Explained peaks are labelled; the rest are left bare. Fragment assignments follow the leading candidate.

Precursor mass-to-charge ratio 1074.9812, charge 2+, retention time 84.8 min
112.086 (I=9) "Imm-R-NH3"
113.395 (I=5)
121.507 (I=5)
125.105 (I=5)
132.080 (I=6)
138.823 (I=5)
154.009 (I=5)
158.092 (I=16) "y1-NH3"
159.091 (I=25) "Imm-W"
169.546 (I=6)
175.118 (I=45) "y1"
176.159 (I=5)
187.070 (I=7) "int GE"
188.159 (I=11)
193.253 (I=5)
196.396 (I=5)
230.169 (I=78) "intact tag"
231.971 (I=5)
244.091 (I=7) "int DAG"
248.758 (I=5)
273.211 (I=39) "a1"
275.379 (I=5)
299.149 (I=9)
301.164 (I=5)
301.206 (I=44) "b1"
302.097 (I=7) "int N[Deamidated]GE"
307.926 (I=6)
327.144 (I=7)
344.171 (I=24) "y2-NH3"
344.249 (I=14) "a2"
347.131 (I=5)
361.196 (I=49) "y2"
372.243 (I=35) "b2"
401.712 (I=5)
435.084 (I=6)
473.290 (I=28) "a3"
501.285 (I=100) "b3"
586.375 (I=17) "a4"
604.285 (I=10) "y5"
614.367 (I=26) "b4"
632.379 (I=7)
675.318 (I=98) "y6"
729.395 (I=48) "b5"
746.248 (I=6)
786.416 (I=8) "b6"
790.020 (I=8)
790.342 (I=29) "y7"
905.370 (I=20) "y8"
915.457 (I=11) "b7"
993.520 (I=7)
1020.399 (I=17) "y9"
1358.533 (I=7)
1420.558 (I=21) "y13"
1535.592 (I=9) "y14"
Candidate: [TMT6plex]-AAEIN[Deamidated]GEVDDDDAGGEWR (confidence 99%)
Mods: a TMT 6/10/11-plex tag on the N-terminus and deamidation on N5
Mass error: +1.5 ppm
Matched intensity: 84%
Bond coverage: 14 of 17
Neutral mass: 2147.948 Da

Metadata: Sample species: Homo sapiens. Cells treated with JPH203 for 1 day; proteins digested, TMT-labelled, phosphopeptides enriched by immobilized metal affinity chromatography (IMAC) or whole proteome analysed; fractionated; LC-MS/MS on Q Exactive with MS2-based TMT quantitation. The sample: strain: KKU-213; material: biliary tract cancer cells; extract: whole proteome. Enzyme: trypsin. The peptides were measured on Q Exactive.